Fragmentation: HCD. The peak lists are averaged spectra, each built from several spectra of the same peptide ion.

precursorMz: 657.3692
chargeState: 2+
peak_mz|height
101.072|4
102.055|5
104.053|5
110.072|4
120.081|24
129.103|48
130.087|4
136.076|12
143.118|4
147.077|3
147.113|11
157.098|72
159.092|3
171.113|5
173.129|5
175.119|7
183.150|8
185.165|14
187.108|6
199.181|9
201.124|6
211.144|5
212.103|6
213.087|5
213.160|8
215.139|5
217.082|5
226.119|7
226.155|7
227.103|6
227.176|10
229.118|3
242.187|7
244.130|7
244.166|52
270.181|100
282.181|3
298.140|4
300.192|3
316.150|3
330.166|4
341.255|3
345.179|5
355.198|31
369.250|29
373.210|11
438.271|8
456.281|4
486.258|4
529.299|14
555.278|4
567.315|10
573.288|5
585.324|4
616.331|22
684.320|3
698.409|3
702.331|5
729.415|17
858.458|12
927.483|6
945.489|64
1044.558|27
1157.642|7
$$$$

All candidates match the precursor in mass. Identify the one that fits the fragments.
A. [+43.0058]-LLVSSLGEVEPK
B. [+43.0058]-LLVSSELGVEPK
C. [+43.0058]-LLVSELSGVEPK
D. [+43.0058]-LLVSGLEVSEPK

C, that is, [+43.0058]-LLVSELSGVEPK.

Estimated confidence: almost certain
Ions assigned: immonium E 102.06, a1 129.10, y1-NH3 130.09, y1 147.11, b1 157.10, int(LS-CO) 173.13, int(LV-CO) 185.17, int(VS) 187.11, int(LS) 201.12, int(LV) 213.16, int(SE) 217.08, int(SGV-H2O) 226.12, y2-H2O 226.16, int(EP) 227.10, int(VE) 229.12, a2 242.19, int(SGV) 244.13, y2 244.17, b2 270.18, int(LVS-H2O) 282.18, int(VSE-H2O) 298.14, int(LVS) 300.19, int(VSE) 316.15, int(SEL) 330.17, a3 341.26, y3-H2O 355.20, b3 369.25, y3 373.21, b4-H2O 438.27, b4 456.28, y5 529.30, b5-H2O 567.32, b5 585.32, y6 616.33, b6 698.41, y7 729.42, y8 858.46, y9-H2O 927.48, y9 945.49, y10 1044.56, y11 1157.64